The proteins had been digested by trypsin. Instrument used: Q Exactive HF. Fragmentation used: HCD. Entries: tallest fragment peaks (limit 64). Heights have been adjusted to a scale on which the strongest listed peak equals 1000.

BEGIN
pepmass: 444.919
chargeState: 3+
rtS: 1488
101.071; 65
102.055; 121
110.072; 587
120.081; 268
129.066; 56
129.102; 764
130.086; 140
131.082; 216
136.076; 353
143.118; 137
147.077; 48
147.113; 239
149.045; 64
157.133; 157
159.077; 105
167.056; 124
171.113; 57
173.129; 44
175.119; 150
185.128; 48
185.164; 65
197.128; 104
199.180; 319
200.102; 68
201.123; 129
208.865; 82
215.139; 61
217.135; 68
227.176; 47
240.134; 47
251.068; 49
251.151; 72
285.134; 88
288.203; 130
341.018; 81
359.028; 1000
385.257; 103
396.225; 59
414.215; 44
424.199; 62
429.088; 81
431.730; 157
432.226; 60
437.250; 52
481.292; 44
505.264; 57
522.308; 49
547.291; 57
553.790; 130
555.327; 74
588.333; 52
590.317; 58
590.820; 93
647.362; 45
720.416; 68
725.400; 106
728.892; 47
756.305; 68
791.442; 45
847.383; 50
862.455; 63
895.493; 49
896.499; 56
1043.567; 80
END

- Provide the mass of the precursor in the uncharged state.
  Result 1331.735 Da; calc: (m/z − 1.00728) × 3.

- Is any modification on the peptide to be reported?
  No reportable modification.

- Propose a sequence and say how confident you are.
  LLPFHHDVNIK
P(correct): 99%

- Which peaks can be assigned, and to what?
  110.072 -> H immonium, 120.081 -> F immonium, 129.102 -> y(1)-H2O, 130.086 -> y(1)-NH3, 147.113 -> y(1), 199.180 -> a(2), 227.176 -> b(2), 431.730 -> y(7)^2, 505.264 -> y(8)^2, 553.790 -> y(9)^2, 588.333 -> y(5), 725.400 -> y(6), 862.455 -> y(7)

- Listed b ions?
  b2.

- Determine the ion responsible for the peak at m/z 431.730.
  Assignment for m/z 431.730: y(7)^2, i.e. the last 7 residues (HHDVNIK), charge 2+.